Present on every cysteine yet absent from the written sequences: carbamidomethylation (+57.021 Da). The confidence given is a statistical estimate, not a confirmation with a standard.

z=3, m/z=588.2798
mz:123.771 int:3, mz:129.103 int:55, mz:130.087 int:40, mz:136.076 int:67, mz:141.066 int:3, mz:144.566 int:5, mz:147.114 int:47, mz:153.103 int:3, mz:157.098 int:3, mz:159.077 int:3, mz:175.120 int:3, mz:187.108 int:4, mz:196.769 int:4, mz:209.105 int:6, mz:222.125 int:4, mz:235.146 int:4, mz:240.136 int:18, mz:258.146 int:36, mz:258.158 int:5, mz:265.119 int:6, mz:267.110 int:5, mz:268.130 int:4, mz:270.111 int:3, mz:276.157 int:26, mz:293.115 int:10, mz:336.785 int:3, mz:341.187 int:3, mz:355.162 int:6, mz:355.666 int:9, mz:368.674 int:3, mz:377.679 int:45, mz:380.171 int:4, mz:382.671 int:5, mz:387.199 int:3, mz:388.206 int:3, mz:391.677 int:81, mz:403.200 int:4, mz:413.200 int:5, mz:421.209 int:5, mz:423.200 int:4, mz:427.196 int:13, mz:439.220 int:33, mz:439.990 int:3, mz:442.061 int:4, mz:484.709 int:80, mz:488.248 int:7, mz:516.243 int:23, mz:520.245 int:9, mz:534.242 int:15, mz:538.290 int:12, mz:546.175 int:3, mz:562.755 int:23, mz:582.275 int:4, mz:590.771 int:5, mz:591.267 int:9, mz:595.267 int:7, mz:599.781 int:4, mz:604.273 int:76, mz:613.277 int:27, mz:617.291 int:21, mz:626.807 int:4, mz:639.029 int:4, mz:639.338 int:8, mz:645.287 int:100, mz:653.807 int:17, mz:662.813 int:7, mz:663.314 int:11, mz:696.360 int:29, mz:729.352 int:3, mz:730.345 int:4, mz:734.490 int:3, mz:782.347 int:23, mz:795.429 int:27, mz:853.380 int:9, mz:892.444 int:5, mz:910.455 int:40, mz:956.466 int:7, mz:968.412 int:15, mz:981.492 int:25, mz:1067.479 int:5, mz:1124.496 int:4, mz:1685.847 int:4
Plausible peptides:
1. TREEEHADVGTVYEK [0.99]
Chemical formula: C74H115N21O29 | Calculated monoisotopic mass: 1761.8170 Da | Matched intensity: 84% | Cleavages seen: 13 of 14 | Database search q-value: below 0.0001 | Taxon: Dicentrarchus labrax | Observed mass: 1761.818 Da
Identified fragments: 129.103 y1-H2O, 130.087 y1-NH3, 136.076 Imm-Y, 141.066 internal-GT-H2O, 147.114 y1, 157.098 internal-VG, 159.077 internal-GT, 209.105 internal-HA, 258.146 y2-H2O, 258.158 b2, 265.119 internal-YE-CO, 267.110 internal-EH, 276.157 y2, 293.115 internal-YE, 382.671 b6-H2O++, 387.199 b3, 391.677 b6++, 421.209 y3-H2O, 423.200 internal-HADV, 427.196 b7++, 439.220 y3, 484.709 b8++, 488.248 a4, 516.243 b4, 534.242 b9++, 538.290 y4, 562.755 b10++, 582.275 precursor-H2O+++, 604.273 b11-H2O++, 613.277 b11++, 617.291 a5, 639.338 y5, 645.287 b5, 653.807 b12-H2O++, 662.813 b12++, 663.314 b12++ M+1, 696.360 y6, 782.347 b6, 795.429 y7, 853.380 b7, 892.444 y8-H2O, 910.455 y8, 968.412 b8, 981.492 y9, 1067.479 b9, 1124.496 b10

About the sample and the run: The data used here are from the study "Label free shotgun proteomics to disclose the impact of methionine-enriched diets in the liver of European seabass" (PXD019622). Organism(s): Dicentrarchus labrax. Sample conditions: material: liver; time: 85 days of feeding. Proteins were cut into peptides with trypsin. Source instrument: Q Exactive.